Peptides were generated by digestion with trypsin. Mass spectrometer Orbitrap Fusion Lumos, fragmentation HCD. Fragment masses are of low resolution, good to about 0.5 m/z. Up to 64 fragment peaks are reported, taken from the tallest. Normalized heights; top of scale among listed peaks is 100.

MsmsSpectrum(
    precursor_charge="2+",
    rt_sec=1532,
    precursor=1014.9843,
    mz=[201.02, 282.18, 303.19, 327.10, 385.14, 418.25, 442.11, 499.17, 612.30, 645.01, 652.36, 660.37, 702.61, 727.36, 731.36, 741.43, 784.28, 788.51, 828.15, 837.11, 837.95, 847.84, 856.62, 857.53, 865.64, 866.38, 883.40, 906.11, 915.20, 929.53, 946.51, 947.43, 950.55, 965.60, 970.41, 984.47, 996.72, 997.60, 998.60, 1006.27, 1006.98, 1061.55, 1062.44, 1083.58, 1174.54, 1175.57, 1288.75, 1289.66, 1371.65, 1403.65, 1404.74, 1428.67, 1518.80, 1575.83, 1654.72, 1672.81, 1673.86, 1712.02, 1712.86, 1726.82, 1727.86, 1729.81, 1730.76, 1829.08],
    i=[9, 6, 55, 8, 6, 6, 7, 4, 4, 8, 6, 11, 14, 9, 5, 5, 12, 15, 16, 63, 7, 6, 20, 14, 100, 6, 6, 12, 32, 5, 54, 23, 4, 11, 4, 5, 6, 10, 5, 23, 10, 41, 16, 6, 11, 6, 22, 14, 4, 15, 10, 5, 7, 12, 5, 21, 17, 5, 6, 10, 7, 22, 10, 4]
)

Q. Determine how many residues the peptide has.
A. The peptide is 20 residues long.

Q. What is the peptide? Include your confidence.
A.
1. VTVGPGDDNIDGTGANKDQR | firm, 99%

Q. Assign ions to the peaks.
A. 201.02 (b2), 282.18 (b3-H2O), 303.19 (y2), 418.25 (y3), 645.01 (y12++), 660.37 (y5), 702.61 (y13++), 731.36 (y6), 741.43 (b8), 788.51 (y7 or y15++), 828.15 (y16-H2O++), 837.11 (y16++), 856.62 (y17-H2O++), 865.64 (y17++), 906.11 (y18-H2O++), 915.20 (y18++), 929.53 (y9-NH3), 946.51 (y9), 947.43 (y9 13C), 950.55 (b10-H2O), 965.60 (y19++), 1006.27 (p-H2O++), 1061.55 (y10), 1062.44 (y10 13C), 1083.58 (b11), 1174.54 (y11), 1175.57 (y11 13C), 1288.75 (y12), 1289.66 (y12 13C), 1403.65 (y13), 1404.74 (y13 13C), 1518.80 (y14), 1575.83 (y15), 1654.72 (y16-H2O), 1672.81 (y16), 1673.86 (y16 13C), 1712.86 (y17-NH3), 1726.82 (b18), 1727.86 (b18 13C), 1729.81 (y17), 1730.76 (y17 13C)

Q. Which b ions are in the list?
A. b2, b8, b11 and b18.

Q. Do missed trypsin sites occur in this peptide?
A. Missed cleavages: 1; C-terminal to K17.